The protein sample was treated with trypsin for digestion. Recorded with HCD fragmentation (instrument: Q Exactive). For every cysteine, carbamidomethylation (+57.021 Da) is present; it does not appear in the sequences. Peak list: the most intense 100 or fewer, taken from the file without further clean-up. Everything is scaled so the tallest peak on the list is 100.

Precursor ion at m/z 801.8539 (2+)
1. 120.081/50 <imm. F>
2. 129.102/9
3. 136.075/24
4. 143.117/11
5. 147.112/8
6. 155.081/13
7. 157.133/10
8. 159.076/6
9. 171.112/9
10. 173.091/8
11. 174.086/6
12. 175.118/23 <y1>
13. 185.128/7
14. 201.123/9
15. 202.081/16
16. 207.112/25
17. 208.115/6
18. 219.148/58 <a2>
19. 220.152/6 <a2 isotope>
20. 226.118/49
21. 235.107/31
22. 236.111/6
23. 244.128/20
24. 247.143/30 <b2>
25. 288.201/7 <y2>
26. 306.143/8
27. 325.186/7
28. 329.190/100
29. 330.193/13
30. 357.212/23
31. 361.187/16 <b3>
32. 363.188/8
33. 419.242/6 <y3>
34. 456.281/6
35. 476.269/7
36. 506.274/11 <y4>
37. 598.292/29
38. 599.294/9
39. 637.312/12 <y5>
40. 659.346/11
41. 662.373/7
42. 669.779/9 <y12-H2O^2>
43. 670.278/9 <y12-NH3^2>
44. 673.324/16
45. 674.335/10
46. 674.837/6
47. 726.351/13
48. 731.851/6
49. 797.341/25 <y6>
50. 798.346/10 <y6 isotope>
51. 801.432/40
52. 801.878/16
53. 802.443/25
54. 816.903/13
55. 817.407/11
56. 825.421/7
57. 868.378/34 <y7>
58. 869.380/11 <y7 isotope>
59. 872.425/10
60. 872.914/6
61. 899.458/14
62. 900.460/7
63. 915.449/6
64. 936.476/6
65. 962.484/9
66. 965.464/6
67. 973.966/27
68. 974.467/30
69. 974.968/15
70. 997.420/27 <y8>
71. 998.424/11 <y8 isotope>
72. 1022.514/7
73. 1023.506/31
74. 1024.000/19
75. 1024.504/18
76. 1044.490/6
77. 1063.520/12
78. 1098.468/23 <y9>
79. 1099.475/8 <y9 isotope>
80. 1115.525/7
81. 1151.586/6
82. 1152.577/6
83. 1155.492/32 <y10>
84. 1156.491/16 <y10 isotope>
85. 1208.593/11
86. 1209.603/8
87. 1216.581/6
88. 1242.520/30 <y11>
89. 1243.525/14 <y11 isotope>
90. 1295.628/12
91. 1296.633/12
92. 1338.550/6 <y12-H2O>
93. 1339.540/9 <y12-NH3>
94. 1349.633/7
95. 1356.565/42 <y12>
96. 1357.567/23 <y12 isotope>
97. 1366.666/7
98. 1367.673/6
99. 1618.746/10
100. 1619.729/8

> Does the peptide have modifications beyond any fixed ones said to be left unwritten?
No modifications to list.

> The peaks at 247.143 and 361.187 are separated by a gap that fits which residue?
The residue mass of asparagine (N) is 114.043, which matches the gap of 114.044.

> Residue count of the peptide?
14 residues long.

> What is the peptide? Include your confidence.
FVNSGTEACMSMLR (very high, 99%)
Probable second peptide in the scan: AYASGGASCLSVLTDK [z=2] - 147.11 y1 | 235.11 b2 | 306.14 b3 | 363.19 y3 | 476.27 y4 | 662.37 y6 | 1022.51 y9